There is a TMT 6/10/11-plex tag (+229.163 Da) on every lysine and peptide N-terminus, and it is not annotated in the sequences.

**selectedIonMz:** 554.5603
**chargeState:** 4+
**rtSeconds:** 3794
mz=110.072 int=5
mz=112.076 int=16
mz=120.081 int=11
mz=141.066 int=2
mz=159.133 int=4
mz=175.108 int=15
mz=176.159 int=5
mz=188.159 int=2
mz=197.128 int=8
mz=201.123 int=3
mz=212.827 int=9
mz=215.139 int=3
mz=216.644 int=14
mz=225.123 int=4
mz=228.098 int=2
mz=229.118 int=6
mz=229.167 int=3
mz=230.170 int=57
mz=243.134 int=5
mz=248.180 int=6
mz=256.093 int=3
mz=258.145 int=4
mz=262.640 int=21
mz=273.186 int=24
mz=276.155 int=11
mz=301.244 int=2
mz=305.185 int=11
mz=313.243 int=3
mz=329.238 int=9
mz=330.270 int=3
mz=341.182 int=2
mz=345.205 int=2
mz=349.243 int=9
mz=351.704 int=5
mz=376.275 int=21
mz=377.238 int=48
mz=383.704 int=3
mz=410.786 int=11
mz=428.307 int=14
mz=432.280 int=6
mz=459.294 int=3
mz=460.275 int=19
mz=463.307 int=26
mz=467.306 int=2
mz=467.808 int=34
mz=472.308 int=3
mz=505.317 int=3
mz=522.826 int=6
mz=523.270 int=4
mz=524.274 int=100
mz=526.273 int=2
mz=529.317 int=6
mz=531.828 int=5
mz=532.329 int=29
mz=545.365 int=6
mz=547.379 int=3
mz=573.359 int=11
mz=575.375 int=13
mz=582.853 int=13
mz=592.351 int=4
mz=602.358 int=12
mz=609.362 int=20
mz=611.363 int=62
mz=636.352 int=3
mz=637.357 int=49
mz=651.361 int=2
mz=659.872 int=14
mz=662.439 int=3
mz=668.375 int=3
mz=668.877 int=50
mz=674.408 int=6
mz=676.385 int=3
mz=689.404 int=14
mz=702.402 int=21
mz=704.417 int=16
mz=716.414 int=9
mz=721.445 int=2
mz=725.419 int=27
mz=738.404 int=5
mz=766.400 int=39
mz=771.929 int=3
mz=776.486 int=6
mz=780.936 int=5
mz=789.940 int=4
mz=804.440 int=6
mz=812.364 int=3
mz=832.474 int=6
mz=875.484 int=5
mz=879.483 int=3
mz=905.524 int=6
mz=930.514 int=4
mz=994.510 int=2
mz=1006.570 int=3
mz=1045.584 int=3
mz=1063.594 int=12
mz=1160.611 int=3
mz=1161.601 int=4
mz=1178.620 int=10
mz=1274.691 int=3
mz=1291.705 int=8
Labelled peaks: {"y1": 376.275, "y2": 463.307, "y3^2": 410.786, "y4^2": 467.808, "y5^2": 532.329, "y6^2": 582.853, "y7^2": 611.363, "y8^2": 668.877, "y9^2": 725.419, "y10^2": 789.940, "b1": 377.238, "b2": 524.274, "b3": 637.357, "b4": 766.400, "b5": 879.483, "b6": 994.510, "y4-NH3^2": 459.294, "y7-H2O^2": 602.358, "y8-H2O^2": 659.872, "y9-H2O^2": 716.414, "y10-H2O^2": 780.936, "b2-CH4SO": 460.275, "b3-CH4SO": 573.359, "b4-CH4SO": 702.402, "b6-CH4SO": 930.514, "a1": 349.243, "a3": 609.362, "a4": 738.404, "int. LD-CO": 201.123, "int. IE-CO": 215.139, "int. IE-H2O": 225.123, "int. LD": 229.118, "int. IE": 243.134, "int. NK": 472.308, "immonium F": 120.081, "whole tag": 230.170}
Best candidate: FM(+15.99)IELDGTENKSK
Confidence: confident, 99%
Competing matches: none close
Modified residues: oxidation on M2
Precursor error: -2.4 ppm
Explained intensity: 65%
Bonds covered: 12 of 12
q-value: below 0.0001
Species: Equus caballus
Stretches of unproven order: none

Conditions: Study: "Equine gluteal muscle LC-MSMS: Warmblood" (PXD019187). Sample species: Equus caballus. Recorded for this sample: strain: Warmblood; material: gluteus medius muscle; mixed groups: myofibrillar myopathy and control horses in one TMT10 set; extract: RIPA buffer protein extract, tryptic peptides. The proteins had been digested by trypsin. Analysis was carried out on Q Exactive HF.